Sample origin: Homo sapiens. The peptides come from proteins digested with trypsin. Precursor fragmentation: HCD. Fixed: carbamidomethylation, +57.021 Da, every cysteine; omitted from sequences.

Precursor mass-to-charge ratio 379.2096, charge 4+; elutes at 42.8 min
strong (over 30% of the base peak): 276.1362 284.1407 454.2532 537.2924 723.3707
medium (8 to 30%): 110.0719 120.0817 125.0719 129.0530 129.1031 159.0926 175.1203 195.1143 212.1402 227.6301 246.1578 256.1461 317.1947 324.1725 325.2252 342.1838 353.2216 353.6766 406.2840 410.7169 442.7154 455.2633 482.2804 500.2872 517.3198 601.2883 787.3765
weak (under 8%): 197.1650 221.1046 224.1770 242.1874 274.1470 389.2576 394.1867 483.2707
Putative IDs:
#1 KIFQIPWM[Oxidation]HAAR	0.99
Mods: oxidation on M8; Molecular formula: C71H108N20O15S; Theoretical neutral mass: 1512.8024 Da; Intensity explained: 57%; Bond coverage: 10 of 11; From protein: Interferon regulatory factor 2 (IRF2, P14316); Protein's organism: Homo sapiens; Observed mass: 1512.809 Da
Identified fragments: imm(H) (110.0719), imm(F) (120.0817), imm(W) (159.0926), y1 (175.1203), b2-H2O (224.1770), y4²⁺ (227.6301), b2 (242.1874), y2 (246.1578), y3 (317.1947), b3 (389.2576), y6²⁺ (394.1867), y7-CH4SO²⁺ (410.7169), y7²⁺ (442.7154), y4 (454.2532), b4-NH3 (500.2872), b4 (517.3198), y5-CH4SO (537.2924), y5 (601.2883), y6-CH4SO (723.3707), y6 (787.3765)